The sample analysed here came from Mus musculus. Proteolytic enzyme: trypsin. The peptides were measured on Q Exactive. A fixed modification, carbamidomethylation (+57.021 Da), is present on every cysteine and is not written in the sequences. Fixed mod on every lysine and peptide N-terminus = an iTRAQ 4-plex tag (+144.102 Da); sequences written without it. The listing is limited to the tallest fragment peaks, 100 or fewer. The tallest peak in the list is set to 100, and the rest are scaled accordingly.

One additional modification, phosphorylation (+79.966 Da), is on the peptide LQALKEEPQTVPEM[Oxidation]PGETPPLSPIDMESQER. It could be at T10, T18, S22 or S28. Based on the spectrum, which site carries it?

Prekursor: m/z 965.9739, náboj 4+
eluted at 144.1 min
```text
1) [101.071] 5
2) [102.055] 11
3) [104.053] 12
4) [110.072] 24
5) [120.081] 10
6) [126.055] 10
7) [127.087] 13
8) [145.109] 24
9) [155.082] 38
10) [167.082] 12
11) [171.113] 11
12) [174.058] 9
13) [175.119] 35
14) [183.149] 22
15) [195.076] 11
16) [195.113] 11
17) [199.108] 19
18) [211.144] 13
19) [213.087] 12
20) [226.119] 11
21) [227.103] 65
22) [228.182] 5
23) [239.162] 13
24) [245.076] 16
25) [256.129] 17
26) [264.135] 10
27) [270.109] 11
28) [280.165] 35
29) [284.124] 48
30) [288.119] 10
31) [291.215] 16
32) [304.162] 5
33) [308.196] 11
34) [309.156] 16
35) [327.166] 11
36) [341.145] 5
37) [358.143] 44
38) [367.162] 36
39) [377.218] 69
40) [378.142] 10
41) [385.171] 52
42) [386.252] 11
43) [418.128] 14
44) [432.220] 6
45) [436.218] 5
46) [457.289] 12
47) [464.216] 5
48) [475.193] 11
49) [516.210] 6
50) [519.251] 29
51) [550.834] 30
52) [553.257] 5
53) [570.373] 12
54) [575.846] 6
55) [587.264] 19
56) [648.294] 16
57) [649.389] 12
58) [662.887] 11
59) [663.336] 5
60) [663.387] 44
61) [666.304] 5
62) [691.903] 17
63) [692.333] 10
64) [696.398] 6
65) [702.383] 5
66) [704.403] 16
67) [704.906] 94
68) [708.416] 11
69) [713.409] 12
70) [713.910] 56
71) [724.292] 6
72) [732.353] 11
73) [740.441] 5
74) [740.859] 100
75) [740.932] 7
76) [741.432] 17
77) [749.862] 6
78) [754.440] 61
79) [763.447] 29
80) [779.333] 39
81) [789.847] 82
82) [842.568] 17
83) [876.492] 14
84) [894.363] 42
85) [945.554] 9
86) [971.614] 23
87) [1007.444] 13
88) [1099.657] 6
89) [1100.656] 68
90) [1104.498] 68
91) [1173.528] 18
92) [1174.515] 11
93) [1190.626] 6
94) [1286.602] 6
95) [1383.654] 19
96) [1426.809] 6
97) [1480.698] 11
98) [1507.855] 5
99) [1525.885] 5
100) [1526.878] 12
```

A modification at S22 accounts for y13++ at 789.847 and b19++ at 1190.626, whereas one at T18 does not. The modification must be on S22, not on S28, to fit y6 at 779.333, y7 at 894.363 and y9 at 1104.498. Checked against b10++ at 713.910, b11++ at 763.447 and y13++ at 789.847: S22 fits, no fit for T10. S22 is the site: LQALKEEPQTVPEM[Oxidation]PGETPPLS[Phospho]PIDMESQER.

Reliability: very strong
Fragment annotation: imm Q at 101.071, imm E at 102.055, imm M at 104.053, int(PG-CO) at 127.087, intact tag at 145.109, int(PG) at 155.082, int(TP-CO) at 171.113, y1 at 175.119, int(PL-CO) at 183.149, int(PP) at 195.113, int(TP) at 199.108, int(PL) at 211.144, int(PQ) at 226.119, int(EP) at 227.103, int(GET-H2O) at 270.109, int(PGE) at 284.124, int(GET) at 288.119, y2 at 304.162, int(PPL) at 308.196, int(PQT-H2O) at 309.156, int(PQT) at 327.166, int(PLS[Phospho]) at 378.142, int(PGET) at 385.171, b2 at 386.252, y3 at 432.220, b3 at 457.289, int(PPLS[Phospho]) at 475.193, y4 at 519.251, b7++ at 550.834, b4 at 570.373, y10-H3PO4++ at 587.264, y5 at 648.294, b9++ at 663.387, y12-H3PO4++ at 692.333, b10-H2O++ at 704.906, b10++ at 713.910, y13-H3PO4++ at 740.859, b11-H2O++ at 754.440, b11++ at 763.447, y6 at 779.333, y13++ at 789.847, b5 at 842.568, b13++ at 876.492, y7 at 894.363, b6 at 971.614, y8 at 1007.444, b7 at 1100.656, y9 at 1104.498, y10-H3PO4 at 1173.528, b19++ at 1190.626, y11-H3PO4 at 1286.602, y12-H3PO4 at 1383.654, b10 at 1426.809, y13-H3PO4 at 1480.698, b11 at 1525.885